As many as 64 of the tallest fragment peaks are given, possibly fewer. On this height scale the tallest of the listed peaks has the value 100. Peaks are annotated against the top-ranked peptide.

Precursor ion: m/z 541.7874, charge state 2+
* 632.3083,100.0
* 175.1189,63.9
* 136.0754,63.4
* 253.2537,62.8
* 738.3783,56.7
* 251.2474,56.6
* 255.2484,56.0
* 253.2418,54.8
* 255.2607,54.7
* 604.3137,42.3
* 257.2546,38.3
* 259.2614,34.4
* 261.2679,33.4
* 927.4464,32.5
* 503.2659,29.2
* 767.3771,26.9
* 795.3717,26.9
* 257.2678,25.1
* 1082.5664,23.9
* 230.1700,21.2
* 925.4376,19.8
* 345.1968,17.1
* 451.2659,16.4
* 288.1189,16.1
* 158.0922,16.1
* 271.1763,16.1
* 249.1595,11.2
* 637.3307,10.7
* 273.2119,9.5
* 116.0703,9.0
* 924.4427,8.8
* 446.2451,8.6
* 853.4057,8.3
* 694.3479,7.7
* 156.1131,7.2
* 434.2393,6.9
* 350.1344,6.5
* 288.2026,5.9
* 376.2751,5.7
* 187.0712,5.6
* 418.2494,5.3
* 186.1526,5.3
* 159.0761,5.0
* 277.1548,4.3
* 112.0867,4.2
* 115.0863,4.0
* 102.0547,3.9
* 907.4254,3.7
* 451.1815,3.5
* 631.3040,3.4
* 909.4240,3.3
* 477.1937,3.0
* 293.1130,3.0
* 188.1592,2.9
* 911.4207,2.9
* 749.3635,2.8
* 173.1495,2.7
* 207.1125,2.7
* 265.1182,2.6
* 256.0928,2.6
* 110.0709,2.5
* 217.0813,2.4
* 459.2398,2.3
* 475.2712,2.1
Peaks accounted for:
175.1189 y1 +R
288.2026 y2 +L
451.2659 y3 +Y
637.3307 y5 +GE
738.3783 y6 +T
345.1968 b1 +[+229.1629]-D
446.2451 b2 +T
503.2659 b3 +G
632.3083 b4 +E
795.3717 b5 +Y
158.0922 y1-NH3
271.1763 y2-NH3
434.2393 y3-NH3
418.2494 a2
475.2712 a3
604.3137 a4
767.3771 a5
1082.5664 parent
288.1189 TGE internal
350.1344 GEY internal
451.1815 TGEY internal
102.0547 immonium E
112.0867 immonium R-NH3
136.0754 immonium Y
230.1700 cleaved tag
Leading candidate: [+229.1629]-DTGEYLR (confidence 0.50); or [+229.1629]-DTGEYIR (confidence 0.50)
I/L variants: identical fragment masses.

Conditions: The biological material was derived from Mytilus galloprovincialis. Recorded for this sample: material: oocytes; multiplexed conditions: seawater control, DMSO 1.5 M, ethylene glycol 1.5 M, each cryoprotectant with flash freezing or monitored slow freezing; fraction: 1. Cleavage enzyme: trypsin. Mass spectrometer: LTQ Orbitrap Elite.